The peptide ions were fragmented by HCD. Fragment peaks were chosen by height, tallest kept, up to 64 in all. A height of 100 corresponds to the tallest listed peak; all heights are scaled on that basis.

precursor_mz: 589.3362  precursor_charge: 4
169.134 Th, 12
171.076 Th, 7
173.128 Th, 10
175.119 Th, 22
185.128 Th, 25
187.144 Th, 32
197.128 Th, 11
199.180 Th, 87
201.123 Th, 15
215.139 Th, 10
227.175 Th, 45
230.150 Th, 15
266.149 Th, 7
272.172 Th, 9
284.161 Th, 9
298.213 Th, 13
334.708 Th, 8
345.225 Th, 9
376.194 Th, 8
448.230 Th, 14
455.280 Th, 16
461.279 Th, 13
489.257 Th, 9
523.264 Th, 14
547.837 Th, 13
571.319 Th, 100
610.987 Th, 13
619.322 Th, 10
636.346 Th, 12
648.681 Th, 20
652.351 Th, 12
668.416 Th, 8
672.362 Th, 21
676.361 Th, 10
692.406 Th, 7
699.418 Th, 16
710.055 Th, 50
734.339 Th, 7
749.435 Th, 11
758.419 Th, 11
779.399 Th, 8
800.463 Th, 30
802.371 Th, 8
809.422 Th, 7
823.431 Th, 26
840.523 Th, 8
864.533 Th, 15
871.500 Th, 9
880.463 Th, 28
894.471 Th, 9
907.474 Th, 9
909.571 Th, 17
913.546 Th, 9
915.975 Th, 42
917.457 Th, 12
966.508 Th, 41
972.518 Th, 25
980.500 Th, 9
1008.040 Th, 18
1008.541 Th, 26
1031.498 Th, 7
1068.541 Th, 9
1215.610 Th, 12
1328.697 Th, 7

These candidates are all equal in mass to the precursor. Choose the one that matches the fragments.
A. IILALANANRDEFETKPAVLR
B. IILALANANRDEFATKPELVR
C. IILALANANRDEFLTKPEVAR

C, IILALANANRDEFLTKPEVAR.

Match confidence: confident, 99%
Fragment assignments:
y1	175.119
y3	345.225
y5	571.319
y6	699.418
y7	800.463
y8	913.546
y14 2+	823.431
y15 2+	880.463
y16 2+	915.975
y16 3+	610.987
y17 2+	972.518
y17 3+	648.681
y18 2+	1008.040
y18 3+	672.362
y19 3+	710.055
b2	227.175
y13-NH3 2+	779.399
a2	199.180
LA internal	185.128
LT-CO internal	187.144
LT-H2O internal	197.128
LT internal	215.139
TK internal	230.150
ILA internal	298.213
y18 2+ iso1	1008.541